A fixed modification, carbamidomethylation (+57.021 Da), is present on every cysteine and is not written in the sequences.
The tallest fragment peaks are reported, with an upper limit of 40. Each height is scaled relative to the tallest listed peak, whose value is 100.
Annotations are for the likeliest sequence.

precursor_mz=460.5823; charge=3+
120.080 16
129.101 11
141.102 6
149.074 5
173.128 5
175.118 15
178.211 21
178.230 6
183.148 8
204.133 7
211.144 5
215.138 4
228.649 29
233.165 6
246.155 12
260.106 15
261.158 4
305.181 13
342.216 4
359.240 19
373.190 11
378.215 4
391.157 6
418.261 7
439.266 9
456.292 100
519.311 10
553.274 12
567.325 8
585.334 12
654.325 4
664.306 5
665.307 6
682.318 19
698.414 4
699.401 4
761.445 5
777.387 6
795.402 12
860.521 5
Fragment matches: 120.080 = F immonium; 175.118 = y1; 183.148 = internal-PL-28; 211.144 = internal-PL; 228.649 = y4(2+); 246.155 = y2; 342.216 = y3-17; 359.240 = y3; 378.215 = a2; 439.266 = y4-17; 456.292 = y4; 553.274 = b3; 567.325 = y5-18; 585.334 = y5; 654.325 = a4; 664.306 = b4-18; 682.318 = b4; 698.414 = y6; 777.387 = b5-18; 795.402 = b5
Shortlist:
#1 K(+114.04)YFELEPLAR (confidence 99%)
Modified residues: a diglycine remnant of ubiquitin on K1 | Elemental formula: C64H98N16O18 | Monoisotopic mass: 1378.7245 Da | Matched intensity: 66% | Measured neutral mass: 1378.725 Da | Residues whose order the peaks leave open: K1-F3

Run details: The sample was sourced from Homo sapiens. Protease used: trypsin. Recorded with HCD fragmentation (instrument: Orbitrap Fusion Lumos).